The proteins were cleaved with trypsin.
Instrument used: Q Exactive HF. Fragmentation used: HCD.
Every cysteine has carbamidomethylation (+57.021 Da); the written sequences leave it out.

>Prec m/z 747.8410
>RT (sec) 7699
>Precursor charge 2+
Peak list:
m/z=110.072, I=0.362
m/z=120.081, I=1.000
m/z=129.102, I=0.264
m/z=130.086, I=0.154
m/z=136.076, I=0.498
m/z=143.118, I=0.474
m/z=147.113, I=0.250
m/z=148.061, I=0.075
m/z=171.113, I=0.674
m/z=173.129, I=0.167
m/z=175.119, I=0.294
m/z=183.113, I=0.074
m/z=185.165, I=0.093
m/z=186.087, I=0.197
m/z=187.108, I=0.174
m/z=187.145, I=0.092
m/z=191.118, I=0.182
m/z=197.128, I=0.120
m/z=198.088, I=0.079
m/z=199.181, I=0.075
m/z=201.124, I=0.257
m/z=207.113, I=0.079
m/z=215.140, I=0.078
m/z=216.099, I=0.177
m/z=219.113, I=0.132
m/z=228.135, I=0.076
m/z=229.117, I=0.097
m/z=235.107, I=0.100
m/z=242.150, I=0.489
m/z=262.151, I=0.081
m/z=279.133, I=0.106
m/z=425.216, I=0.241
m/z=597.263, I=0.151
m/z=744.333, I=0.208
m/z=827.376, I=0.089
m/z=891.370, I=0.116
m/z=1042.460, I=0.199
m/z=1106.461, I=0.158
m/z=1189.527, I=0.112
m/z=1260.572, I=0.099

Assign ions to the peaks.
mz,ion
175.12,y1
262.15,y2
425.22,y3
597.26,y5
744.33,y6
891.37,y7
1106.46,y9
171.11,b2
242.15,b3
1042.46,y9-CH4SO
1189.53,y10-CH4SO
1260.57,y11-CH4SO
143.12,a2
191.12,internal AF-CO
198.09,internal SQ-H2O
207.11,internal FS-CO
216.10,internal SQ
219.11,internal AF
235.11,internal FS
120.08,F immonium
136.08,Y immonium

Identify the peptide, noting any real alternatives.
AVAFSQM(ox)FGDYSR
P(correct): 99%

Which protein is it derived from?
S5 DRBM domain-containing protein (sel-1, G5EFG0, Caenorhabditis elegans), residues 136 to 148.